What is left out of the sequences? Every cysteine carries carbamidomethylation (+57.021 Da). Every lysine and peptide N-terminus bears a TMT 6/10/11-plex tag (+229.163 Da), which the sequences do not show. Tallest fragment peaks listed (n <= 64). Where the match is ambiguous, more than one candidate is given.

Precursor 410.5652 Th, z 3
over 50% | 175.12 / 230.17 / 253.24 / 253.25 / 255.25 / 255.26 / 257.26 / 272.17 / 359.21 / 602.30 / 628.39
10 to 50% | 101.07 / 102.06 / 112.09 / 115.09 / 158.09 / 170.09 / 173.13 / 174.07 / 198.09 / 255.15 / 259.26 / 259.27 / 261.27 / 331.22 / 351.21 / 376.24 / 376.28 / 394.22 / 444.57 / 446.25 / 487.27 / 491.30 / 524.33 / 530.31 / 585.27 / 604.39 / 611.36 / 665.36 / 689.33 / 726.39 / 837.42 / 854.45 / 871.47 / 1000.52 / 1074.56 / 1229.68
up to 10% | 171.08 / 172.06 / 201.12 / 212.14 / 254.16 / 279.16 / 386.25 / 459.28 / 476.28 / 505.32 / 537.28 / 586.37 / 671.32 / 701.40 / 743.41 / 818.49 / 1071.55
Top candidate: EQDSIRPR 0.99
PTMs: only the fixed ones; Formula: C48[13C]4H89N16[15N]O17; Calculated mass: 1228.6727 Da; Precursor error: +0.9 ppm; Cleavages seen: 6 of 7; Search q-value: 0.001; Protein's organism: Mytilus galloprovincialis; Order not shown by the fragments: I5-R6
Fragment assignments: 101.07 is immonium Q; 102.06 is immonium E; 112.09 is immonium R-NH3; 158.09 is y1-NH3+; 175.12 is y1+; 230.17 is cleaved tag; 254.16 is y2-H2O+; 255.15 is y2-NH3+; 272.17 is y2+; 331.22 is a1+; 359.21 is b1+; 459.28 is a2+; 487.27 is b2+; 524.33 is y4-NH3+; 585.27 is b3-NH3+; 602.30 is b3+; 611.36 is y5-NH3+; 628.39 is y5+; 671.32 is b4-H2O+; 689.33 is b4+; 726.39 is y6-NH3+; 743.41 is y6+; 854.45 is y7-NH3+; 871.47 is y7+; 1229.68 is prec+

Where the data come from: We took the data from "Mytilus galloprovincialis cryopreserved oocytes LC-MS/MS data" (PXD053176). Species sampled: Mytilus galloprovincialis. Sample conditions: material: oocytes; multiplexed conditions: seawater control, DMSO 1.5 M, ethylene glycol 1.5 M, each cryoprotectant with flash freezing or monitored slow freezing; fraction: 1. The digesting enzyme was trypsin. Measured on LTQ Orbitrap Elite.